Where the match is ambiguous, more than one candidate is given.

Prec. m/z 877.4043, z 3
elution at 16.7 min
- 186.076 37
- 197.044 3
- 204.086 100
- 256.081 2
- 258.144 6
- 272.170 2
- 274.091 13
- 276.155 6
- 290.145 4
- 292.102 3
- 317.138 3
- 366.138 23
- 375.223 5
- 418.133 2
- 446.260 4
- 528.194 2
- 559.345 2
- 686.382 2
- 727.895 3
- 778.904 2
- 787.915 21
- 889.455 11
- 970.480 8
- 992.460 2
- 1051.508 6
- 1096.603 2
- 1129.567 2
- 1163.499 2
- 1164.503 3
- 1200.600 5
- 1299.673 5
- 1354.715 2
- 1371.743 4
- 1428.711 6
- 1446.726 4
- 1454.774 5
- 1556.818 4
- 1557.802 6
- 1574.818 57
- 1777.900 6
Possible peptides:
  C[+57.0215]RPINATLAVEK carrying about 1257 Da of N-glycan of unsettled composition, taking the precursor as the M+1 isotope peak: high
Peak annotations:
mz,ion
276.155,y2
375.223,y3
446.260,y4
559.345,y5
317.138,b2
258.144,y2-H2O
186.076,HexNAc-H2O oxonium
204.086,HexNAc oxonium
366.138,HexHexNAc oxonium
528.194,Hex2HexNAc oxonium
787.915,Y1^2+
889.455,Y2^2+
970.480,Y3^2+
1051.508,Y4^2+
1371.743,Y0
1574.818,Y1
1777.900,Y2

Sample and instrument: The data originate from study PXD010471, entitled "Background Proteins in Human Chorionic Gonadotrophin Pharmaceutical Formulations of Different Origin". Organism(s): Homo sapiens. The digest was prepared with trypsin. MS/MS on Q Exactive, fragmentation by HCD.